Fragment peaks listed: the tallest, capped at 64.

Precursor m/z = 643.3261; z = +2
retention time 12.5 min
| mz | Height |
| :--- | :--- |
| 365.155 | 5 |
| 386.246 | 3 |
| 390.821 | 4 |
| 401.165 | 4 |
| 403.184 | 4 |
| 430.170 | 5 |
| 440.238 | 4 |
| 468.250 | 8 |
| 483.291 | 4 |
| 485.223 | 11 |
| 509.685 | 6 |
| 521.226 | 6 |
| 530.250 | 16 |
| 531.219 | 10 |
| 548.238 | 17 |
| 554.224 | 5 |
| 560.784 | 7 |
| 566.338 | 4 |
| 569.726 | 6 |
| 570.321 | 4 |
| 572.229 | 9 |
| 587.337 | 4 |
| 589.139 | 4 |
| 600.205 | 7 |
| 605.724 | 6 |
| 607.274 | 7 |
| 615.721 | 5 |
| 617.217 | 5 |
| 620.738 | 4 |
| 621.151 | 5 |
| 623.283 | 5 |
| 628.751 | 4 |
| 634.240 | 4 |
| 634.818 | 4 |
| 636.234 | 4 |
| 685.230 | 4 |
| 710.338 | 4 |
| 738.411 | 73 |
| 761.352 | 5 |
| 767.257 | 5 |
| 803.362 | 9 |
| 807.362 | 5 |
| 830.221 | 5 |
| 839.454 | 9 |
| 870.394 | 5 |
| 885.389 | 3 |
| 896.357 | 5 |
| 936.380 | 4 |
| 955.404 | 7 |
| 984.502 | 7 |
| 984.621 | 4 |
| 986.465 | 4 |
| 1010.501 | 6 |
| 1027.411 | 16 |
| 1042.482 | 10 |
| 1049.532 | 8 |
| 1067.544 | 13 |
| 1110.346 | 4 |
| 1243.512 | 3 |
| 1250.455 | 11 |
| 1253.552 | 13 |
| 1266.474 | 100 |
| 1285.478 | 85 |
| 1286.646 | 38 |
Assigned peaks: y5+ = 483.291 | y6+ +S = 570.321 | y8+ +PA = 738.411 | y9+ +T = 839.454 | y11+ +GN = 1010.501 | y12+ +G = 1067.544 | b6+ = 548.238 | b9+ +PAS = 803.362 | b12+ +PAA = 1042.482 | y10-H2O++ = 468.250 | y12-H2O+ = 1049.532 | y13-H2O++ = 560.784 | b5-NH3+ = 430.170 | b6-NH3+ = 531.219 | prec-NH3++ = 634.818
Sequence: FAGGNTPASPAAPK (very strong, 99%)
PTMs: none
Formula: C57H88N16O18
Bond coverage: 7 of 13
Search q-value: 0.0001
Source protein: Uncharacterized protein (PDIGIT_LOCUS13220, A0A9W4USR0)
Position in protein: 13-26
Neutral mass: 1284.638 Da

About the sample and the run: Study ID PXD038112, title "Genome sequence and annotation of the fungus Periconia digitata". Organism(s): Periconia digitata. The protein sample was treated with trypsin for digestion. Source instrument: timsTOF Pro.